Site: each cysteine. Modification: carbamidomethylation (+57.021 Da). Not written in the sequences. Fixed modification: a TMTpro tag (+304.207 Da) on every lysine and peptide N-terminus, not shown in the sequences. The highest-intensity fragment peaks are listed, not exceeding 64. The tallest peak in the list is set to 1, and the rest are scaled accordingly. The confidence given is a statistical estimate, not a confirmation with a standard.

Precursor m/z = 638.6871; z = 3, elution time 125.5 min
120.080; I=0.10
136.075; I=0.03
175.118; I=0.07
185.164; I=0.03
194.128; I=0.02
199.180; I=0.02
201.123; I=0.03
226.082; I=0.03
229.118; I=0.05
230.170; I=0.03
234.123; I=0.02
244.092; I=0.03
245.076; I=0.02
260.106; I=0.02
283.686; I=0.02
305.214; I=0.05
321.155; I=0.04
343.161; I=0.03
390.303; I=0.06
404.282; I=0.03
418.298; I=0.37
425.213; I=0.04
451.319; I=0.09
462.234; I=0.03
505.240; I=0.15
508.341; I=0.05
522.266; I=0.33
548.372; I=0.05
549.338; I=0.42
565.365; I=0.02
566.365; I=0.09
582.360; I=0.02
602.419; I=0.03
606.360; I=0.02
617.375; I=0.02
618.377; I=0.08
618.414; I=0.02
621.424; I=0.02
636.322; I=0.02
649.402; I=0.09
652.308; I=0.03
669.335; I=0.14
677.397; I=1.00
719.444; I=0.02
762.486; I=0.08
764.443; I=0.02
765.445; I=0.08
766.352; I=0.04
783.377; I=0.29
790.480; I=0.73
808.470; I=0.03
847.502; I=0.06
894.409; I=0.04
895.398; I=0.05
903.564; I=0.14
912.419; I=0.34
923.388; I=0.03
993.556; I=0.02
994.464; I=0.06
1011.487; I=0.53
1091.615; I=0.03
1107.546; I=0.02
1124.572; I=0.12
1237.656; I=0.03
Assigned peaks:
175.118	y(1)+
425.213	y(3)+
522.266	y(4)+
669.335	y(5)+
783.377	y(6)+
912.419	y(7)+
1011.487	y(8)+
1124.572	y(9)+
1237.656	y(10)+
418.298	b(1)+
549.338	b(2)+
677.397	b(3)+
790.480	b(4)+
903.564	b(5)+
321.155	y(2)-NH3+
505.240	y(4)-NH3+
652.308	y(5)-NH3+
766.352	y(6)-NH3+
894.409	y(7)-H2O+
895.398	y(7)-NH3+
994.464	y(8)-NH3+
1107.546	y(9)-NH3+
390.303	a(1)+
649.402	a(3)+
762.486	a(4)+
201.123	internal VE-CO
226.082	internal EN-H2O
229.118	internal VE
244.092	internal EN
260.106	internal MQ
343.161	internal VEN
120.080	imm. F
136.075	imm. Y
305.214	cleaved tag
Proposed peptides:
  LMQLIVENFPSYR	0.99
PTMs: only the fixed ones | Mass error: -0.6 ppm | Cleavages seen: 11 of 12 | Taxon: Mus musculus | Residues whose order the peaks leave open: S11-Y12

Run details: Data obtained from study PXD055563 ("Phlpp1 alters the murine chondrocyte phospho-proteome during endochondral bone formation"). The sample analysed here came from Mus musculus. Experimental condition: material: chondrocytes; extract: total protein (unenriched); fraction: 03. Protease: trypsin. Data acquired on Orbitrap Fusion Lumos.